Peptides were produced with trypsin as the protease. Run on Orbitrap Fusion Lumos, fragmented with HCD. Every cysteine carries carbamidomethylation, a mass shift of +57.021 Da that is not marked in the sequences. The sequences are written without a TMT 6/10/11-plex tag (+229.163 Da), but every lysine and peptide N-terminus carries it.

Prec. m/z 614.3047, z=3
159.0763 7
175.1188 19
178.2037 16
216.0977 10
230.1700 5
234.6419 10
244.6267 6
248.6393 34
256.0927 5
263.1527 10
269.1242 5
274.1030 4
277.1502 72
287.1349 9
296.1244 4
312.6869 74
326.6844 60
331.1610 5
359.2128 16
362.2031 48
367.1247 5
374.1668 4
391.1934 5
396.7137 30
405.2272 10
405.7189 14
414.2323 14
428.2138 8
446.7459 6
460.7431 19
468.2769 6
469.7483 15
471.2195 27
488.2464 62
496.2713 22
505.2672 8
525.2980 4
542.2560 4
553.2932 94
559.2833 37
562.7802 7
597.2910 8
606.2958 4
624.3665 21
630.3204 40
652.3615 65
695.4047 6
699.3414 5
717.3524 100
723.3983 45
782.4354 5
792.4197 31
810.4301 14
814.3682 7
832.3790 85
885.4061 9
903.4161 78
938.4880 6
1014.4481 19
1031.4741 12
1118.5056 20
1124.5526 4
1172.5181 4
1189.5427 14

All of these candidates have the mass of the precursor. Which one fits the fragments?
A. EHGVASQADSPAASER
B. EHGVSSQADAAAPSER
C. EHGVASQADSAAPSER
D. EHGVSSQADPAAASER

Answer: C
A count of matched b and y ions gives 26 for A, 15 for B, 29 for C and 10 for D.

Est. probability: 99%
Peak assignments:
ion	m/z
y1	175.12
y3	391.19
y4	488.25
y4++	244.63
y5	559.28
y6	630.32
y7	717.35
y8	832.38
y9	903.42
y10	1031.47
y11	1118.51
y12	1189.54
b1	359.21
b2	496.27
b2++	248.64
b3	553.29
b3++	277.15
b4	652.36
b4++	326.68
b5	723.40
b5++	362.20
b6	810.43
b6++	405.72
b7	938.49
b7++	469.75
b8++	505.27
b9	1124.55
b9++	562.78
b10++	606.30
y2-NH3	287.13
y3-NH3	374.17
y4-NH3	471.22
y5-NH3	542.26
y7-H2O	699.34
y8-H2O	814.37
y9-H2O	885.41
y10-NH3	1014.45
y12-NH3	1172.52
b6-H2O	792.42
b6-H2O++	396.71
b7-H2O++	460.74
b10-H2O++	597.29
a2	468.28
a3	525.30
a4	624.37
a5	695.40
a6	782.44
internal AS	159.08
internal SQ	216.10
internal ADS-H2O	256.09
internal ADS	274.10
whole tag	230.17